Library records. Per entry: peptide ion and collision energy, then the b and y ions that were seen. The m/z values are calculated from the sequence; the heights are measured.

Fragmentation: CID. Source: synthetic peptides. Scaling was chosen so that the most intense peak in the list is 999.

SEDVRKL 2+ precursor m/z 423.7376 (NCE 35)
132.10	20	y1
217.08	380	b2
258.19	60	y4(2+)
260.20	50	y2
315.70	519	y5(2+)
332.11	220	b3
358.19	50	b6(2+)
380.22	120	y6(2+)
416.30	140	y3
515.37	390	y4
587.28	70	b5
630.39	999	y5
715.37	80	b6
759.44	10	y6

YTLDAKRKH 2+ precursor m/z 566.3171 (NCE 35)
265.12	50	b2
284.17	30	y2
284.69	20	y4(2+)
320.21	70	y5(2+)
378.20	20	b3
424.73	20	b7(2+)
434.26	300	y7(2+)
440.27	100	y3
484.79	200	y8(2+)
488.78	729	b8(2+)
493.23	210	b4
639.40	300	y5
692.36	20	b6
754.43	170	y6
848.46	70	b7
867.52	100	y7
976.56	999	b8

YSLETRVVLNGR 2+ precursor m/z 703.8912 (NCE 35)
232.14	30	y2
251.10	15	b2
329.21	45	y6(2+)
346.18	136	y3
375.69	15	b6(2+)
407.26	30	y7(2+)
425.23	76	b7(2+)
457.78	999	y8(2+)
459.27	212	y4
493.23	76	b4
522.30	30	y9(2+)
531.30	91	b9(2+)
558.34	242	y5
578.84	76	y10(2+)
588.32	45	b10(2+)
594.28	45	b5
616.84	61	b11(2+)
622.36	61	y11(2+)
657.40	318	y6
750.38	91	b6
849.45	91	b7
914.55	45	y8
948.51	212	b8
1061.60	136	b9
1175.64	76	b10
1232.66	151	b11

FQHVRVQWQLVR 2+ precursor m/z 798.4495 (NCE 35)
276.13	166	b2
384.22	24	b6(2+)
387.27	95	y3
413.19	476	b3
448.25	48	b7(2+)
512.26	262	b4
515.33	214	y4
541.29	166	b8(2+)
542.82	95	y8(2+)
592.36	166	y9(2+)
605.32	880	b9(2+)
660.89	357	y10(2+)
661.86	619	b10(2+)
668.36	428	b5
701.41	428	y5
711.39	238	b11(2+)
724.92	238	y11(2+)
767.43	761	b6
829.47	452	y6
895.49	309	b7
928.54	785	y7
1081.57	262	b8
1084.64	48	y8
1209.63	404	b9
1320.76	48	y10
1322.71	452	b10
1421.78	999	b11